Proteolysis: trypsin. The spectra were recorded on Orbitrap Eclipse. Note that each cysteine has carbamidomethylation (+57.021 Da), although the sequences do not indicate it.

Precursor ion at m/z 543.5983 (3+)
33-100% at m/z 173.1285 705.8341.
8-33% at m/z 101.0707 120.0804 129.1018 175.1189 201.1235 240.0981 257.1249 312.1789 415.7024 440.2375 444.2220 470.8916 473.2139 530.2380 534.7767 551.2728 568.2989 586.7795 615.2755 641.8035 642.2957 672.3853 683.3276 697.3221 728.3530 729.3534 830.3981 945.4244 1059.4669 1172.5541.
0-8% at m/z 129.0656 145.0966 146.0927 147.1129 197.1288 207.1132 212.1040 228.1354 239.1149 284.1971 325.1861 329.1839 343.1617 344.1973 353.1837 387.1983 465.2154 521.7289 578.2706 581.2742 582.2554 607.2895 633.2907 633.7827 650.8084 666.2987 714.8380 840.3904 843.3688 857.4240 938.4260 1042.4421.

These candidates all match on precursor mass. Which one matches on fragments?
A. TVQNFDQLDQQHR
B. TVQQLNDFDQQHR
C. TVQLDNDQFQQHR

TVQQLNDFDQQHR, listed as B. b and y ions with a match: 9 for A, 17 for B and 8 for C.

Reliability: 99%
Fragment annotation: imm(Q) 101.0707; imm(F) 120.0804; a2 173.1285; y1 175.1189; b2 201.1235; VQ internal 228.1354; QQ internal 257.1249; y2 312.1789; b3 329.1839; LND internal 343.1617; y6++ 415.7024; y3 440.2375; y7++ 473.2139; y8-NH3++ 521.7289; y8++ 530.2380; y4-NH3 551.2728; y4 568.2989; y9-NH3++ 578.2706; y9++ 586.7795; y10-H2O++ 641.8035; y10-NH3++ 642.2957; y10++ 650.8084; y5-NH3 666.2987; y5 683.3276; y11-H2O++ 705.8341; y11++ 714.8380; y6 830.3981; y7 945.4244; y8-NH3 1042.4421; y8 1059.4669; y9 1172.5541